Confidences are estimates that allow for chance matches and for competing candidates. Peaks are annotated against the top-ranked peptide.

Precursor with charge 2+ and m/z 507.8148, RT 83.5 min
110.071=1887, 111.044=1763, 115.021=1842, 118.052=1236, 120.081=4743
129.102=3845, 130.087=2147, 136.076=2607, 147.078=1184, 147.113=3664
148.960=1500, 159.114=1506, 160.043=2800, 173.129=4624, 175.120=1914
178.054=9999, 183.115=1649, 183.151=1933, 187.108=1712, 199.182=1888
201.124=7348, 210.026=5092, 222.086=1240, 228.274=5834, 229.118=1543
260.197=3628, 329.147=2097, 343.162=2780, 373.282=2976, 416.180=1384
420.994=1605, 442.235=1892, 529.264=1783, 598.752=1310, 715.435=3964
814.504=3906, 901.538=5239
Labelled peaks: 147.113 y1, 260.197 y2, 373.282 y3, 715.435 y6, 814.504 y7, 901.538 y8, 201.124 b2, 529.264 b5, 129.102 y1-H2O, 130.087 y1-NH3, 183.115 b2-H2O, 173.129 a2, 329.147 VND internal, 343.162 NDI internal, 416.180 SVND internal
Interpretation: LSVNDIIIK (99%)
PTMs: none
Elemental formula: C46H83N11O14
Mass error: +2.9 ppm
Explained intensity: 47%

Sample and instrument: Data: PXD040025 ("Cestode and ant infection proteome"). Sample origin: Temnothorax nylanderi. Proteins were proteolysed with trypsin. Data were collected with HCD fragmentation on Q Exactive HF.